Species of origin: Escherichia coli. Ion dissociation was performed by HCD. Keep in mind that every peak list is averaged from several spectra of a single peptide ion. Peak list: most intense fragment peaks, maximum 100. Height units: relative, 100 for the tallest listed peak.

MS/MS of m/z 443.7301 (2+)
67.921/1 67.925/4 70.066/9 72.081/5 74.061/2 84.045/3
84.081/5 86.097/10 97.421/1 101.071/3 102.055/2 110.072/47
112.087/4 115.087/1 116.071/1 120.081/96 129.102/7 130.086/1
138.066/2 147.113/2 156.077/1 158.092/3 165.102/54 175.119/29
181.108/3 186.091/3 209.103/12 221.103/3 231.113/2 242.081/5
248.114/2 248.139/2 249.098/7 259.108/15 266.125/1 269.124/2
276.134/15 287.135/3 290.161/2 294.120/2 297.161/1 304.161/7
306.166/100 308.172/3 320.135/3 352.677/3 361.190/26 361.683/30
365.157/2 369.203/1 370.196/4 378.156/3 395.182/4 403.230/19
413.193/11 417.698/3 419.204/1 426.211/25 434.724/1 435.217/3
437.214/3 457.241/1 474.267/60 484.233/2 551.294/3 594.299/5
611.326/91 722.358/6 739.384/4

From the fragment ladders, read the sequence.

Taking the precursor at m/z 443.7301 with its charge of 2+, we get a neutral mass of 885.446 Da.

y series, read from the C-terminus, beginning at water plus a proton (19.018):
y1 175.119: +156.101 = R
y2 304.161: +129.042 = E
y3 403.230: +99.069 = V
y4 474.267: +71.037 = A
y5 611.326: +137.059 = H
y6 739.384: +128.058 = Q
From the final y ion to the whole peptide (MH+): 147.07 = F

For the b series, read from the N-terminus and start from a proton (1.007):
b2 276.134: +275.127 = a mass that would fit F + Q, or K + M(+15.99)
b3 413.193: +137.059 = H
b4 484.233: +71.040 = A
From the last b ion up to MH+ less water: 384.21 = an open gap

The matching sequence is FQHAVER, which has a calculated mass of 885.446 Da.

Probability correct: 0.99
Explained peaks:
V immonium 72.081
E-H2O immonium 84.045
Q immonium 101.071
E immonium 102.055
H immonium 110.072
R-NH3 immonium 112.087
F immonium 120.081
y1-NH3 158.092
y1 175.119
int(HA-CO) 181.108
int(HA) 209.103
a2 248.139
b2-NH3 259.108
int(QH) 266.125
b2 276.134
y2-NH3 287.135
y5-H2O++ 297.161
y2 304.161
y5++ 306.166
int(HAV) 308.172
y6-H2O++ 361.190
y6-NH3++ 361.683
y6++ 370.196
b3-H2O 395.182
y3 403.230
b3 413.193
prec-H2O++ 434.724
prec-NH3++ 435.217
int(HAVE) 437.214
y4-NH3 457.241
y4 474.267
b4 484.233
y5-NH3 594.299
y5 611.326
y6-NH3 722.358
y6 739.384